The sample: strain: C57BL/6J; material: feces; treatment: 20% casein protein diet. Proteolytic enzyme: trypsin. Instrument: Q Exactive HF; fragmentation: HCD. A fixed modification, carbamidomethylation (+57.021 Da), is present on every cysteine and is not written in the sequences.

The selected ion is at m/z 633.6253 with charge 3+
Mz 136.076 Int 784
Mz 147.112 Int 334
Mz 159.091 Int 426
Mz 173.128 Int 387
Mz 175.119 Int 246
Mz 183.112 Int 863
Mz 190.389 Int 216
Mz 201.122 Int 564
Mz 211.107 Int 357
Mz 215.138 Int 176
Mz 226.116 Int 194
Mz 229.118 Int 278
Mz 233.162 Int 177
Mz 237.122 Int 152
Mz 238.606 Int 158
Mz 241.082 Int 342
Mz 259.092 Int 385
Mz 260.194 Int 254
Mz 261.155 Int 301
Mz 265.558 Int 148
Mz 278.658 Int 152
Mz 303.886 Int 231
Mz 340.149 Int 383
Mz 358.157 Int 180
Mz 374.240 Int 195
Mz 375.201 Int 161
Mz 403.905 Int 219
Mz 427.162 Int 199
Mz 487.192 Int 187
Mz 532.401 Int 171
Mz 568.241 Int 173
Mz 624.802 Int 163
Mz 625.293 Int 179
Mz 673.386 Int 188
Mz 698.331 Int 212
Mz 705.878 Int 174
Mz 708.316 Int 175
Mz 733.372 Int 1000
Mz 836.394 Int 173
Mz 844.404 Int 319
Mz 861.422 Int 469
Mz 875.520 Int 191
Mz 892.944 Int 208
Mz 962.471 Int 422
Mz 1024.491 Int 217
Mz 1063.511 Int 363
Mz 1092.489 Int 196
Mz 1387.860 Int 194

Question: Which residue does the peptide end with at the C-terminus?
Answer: Lysine (K)

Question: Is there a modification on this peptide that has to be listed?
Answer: The answer is no.

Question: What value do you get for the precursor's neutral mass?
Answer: Evaluating 3 × (m/z − 1.00728) gives 1897.854 Da.

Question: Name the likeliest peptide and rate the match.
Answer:
- EVEEWYTTQTEELNK, 0.99

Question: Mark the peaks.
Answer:
ion	m/z
y1	147.112
y2	261.155
y3	374.240
y6	733.372
y7	861.422
y8	962.471
y9	1063.511
b2	229.118
b3	358.157
y7-17	844.404
y11-17^2	698.331
b2-18	211.107
b3-18	340.149
a2	201.122
int. EE-18	241.082
int. EE	259.092
imm Y	136.076
imm W	159.091

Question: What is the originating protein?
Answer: Keratin, type I cuticular Ha3-I (Krt33a, Q8K0Y2, Mus musculus), residues 242 to 256.